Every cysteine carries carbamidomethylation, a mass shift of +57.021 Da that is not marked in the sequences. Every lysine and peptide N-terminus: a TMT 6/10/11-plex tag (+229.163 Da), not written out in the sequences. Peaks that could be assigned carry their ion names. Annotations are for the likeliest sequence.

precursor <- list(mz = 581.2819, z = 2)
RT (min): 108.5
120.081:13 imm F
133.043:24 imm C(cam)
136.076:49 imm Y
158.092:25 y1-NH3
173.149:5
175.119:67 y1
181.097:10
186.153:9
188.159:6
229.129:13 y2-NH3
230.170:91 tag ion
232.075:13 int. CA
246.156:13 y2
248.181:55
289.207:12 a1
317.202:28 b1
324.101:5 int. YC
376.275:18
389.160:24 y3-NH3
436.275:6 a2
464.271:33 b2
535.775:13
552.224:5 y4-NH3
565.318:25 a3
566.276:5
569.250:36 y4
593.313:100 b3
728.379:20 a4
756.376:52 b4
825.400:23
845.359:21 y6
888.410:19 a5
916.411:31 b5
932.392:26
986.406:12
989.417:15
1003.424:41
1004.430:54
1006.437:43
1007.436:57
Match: SFEYCAR
Posterior probability: 98%
Monoisotopic mass: 1160.5487 Da
Error: +0.4 ppm
Matched intensity: 65%
Bond coverage: 6 of 6

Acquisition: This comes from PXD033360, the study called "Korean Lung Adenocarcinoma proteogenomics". The origin of the sample is Homo sapiens. Experimental condition: material: lung tissue; clinical group: never-smoker lung adenocarcinoma without EGFR or ALK alteration; extract: tryptic peptides, high-pH reversed-phase fraction, global proteome; fraction: 12. The enzyme used for digestion was trypsin. Acquired on Q Exactive with HCD.